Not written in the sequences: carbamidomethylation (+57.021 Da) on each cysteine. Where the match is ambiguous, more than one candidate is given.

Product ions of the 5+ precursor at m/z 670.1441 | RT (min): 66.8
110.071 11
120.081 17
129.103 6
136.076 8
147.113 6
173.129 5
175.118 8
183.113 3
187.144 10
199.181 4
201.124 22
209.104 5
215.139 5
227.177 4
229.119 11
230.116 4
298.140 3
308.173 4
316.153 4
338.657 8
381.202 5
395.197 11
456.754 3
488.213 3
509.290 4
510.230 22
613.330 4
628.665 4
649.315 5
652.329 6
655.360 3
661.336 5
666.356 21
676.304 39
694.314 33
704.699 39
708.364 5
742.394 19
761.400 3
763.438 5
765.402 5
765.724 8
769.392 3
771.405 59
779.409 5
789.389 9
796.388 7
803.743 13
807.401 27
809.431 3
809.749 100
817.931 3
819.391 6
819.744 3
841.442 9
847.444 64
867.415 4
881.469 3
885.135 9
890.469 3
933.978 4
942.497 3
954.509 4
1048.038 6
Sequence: HAVSDPSILDSLDLNEDEREVLINNINRR
Confidence in the match: confident
Elemental formula: C140H232N44O51
Error: -2.1 ppm
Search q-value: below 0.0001
Precursor neutral mass: 3345.684 Da
What each peak is: 110.071 -> immonium H; 173.129 -> internal SI-CO; 175.118 -> y1; 183.113 -> internal SI-H2O; 199.181 -> internal IL-CO; 201.124 -> internal SI; 209.104 -> b2; 227.177 -> internal IL; 229.119 -> internal LD; 298.140 -> internal LDS-H2O; 308.173 -> b3; 316.153 -> internal LDS; 338.657 -> b7-H2O++; 395.197 -> b4; 509.290 -> y12+++; 510.230 -> b5; 628.665 -> y15+++; 655.360 -> y5-NH3; 666.356 -> y16+++; 676.304 -> b7-H2O; 694.314 -> b7; 704.699 -> y17+++; 742.394 -> y18+++; 763.438 -> y12++; 769.392 -> y6-NH3; 771.405 -> y19+++; 779.409 -> a8; 789.389 -> b15++; 807.401 -> b8; 809.749 -> y20+++; 847.444 -> y21+++; 885.135 -> y22+++; 933.978 -> y15-NH3++; 942.497 -> y15++; 1048.038 -> y17-NH3++

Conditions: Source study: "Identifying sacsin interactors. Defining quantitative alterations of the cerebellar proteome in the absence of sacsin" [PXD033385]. The study's record names Homo sapiens and Mus musculus. Experimental condition: strain: C57BL/6; material: cerebellum; genotype: wild type; extract: whole tissue lysate (8 M urea); method: Orbitrap Exploris 480. The sample was digested using trypsin. Tandem mass spectra were obtained by HCD.